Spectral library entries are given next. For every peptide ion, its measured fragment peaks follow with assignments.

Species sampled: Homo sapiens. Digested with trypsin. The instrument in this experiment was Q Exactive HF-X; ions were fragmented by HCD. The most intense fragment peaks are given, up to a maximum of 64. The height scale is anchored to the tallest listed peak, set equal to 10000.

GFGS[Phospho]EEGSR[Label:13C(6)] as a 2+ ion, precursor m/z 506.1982
205.10|1702 (b2)
244.16|456
268.17|674 (y2)
278.15|464
278.19|1089
300.26|1102
320.15|765
325.19|1390 (y3)
355.16|4424 (y7-H3PO4 2+)
380.72|693
407.21|684
421.21|1179
439.69|1152
444.26|1092
454.24|1693 (y4)
456.75|1010
457.25|1127
583.28|671 (y5)
647.33|1996
649.33|1166
651.33|908
652.31|1575 (y6-H3PO4)
662.30|509
692.30|557
709.32|10000 (y7-H3PO4)
709.45|911
760.42|536
762.42|854
764.41|1404
Estimated probability: 99%

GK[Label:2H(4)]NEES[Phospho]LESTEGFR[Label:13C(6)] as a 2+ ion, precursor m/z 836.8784
209.14|1367
237.13|1290
244.09|414 (internal NE)
262.17|616
278.19|305
280.18|470
287.17|421 (b3-NH3)
304.19|614 (b3)
385.23|1317 (y3)
433.24|602 (b4)
514.27|429 (y4)
519.35|340
562.28|533 (b5)
606.38|335
615.32|769 (y5)
631.30|294 (b6-H3PO4)
661.32|360
666.31|276
684.32|547
693.32|795 (y12-H3PO4 2+)
694.90|302
695.15|370
702.35|2452 (y6)
714.89|590
715.14|313
719.14|394
719.39|439
719.64|453
727.36|286
739.14|280
739.39|806
743.88|622
759.39|488 (y13-H3PO4 2+)
764.86|676
770.37|340
778.38|302
778.88|1472
779.37|2230
780.37|291
787.39|1696
787.89|10000 (precursor-H3PO4 2+)
796.90|362
797.38|381
813.39|416 (y7-H2O)
827.86|590
831.40|2247 (y7)
873.42|451 (b8-H3PO4)
874.44|359
875.43|356
893.45|284
944.48|1268 (y8)
967.51|397
1013.50|2208 (y9-H3PO4)
1053.53|511
1054.55|712
1111.48|702 (y9)
1124.53|484
1142.54|2764 (y10-H3PO4)
1253.58|594
1271.59|1782 (y11-H3PO4)
1351.56|464 (y11-H2O)
1368.61|529
1385.63|3013 (y12-H3PO4)
1483.60|388 (y12)
Estimated probability: 99%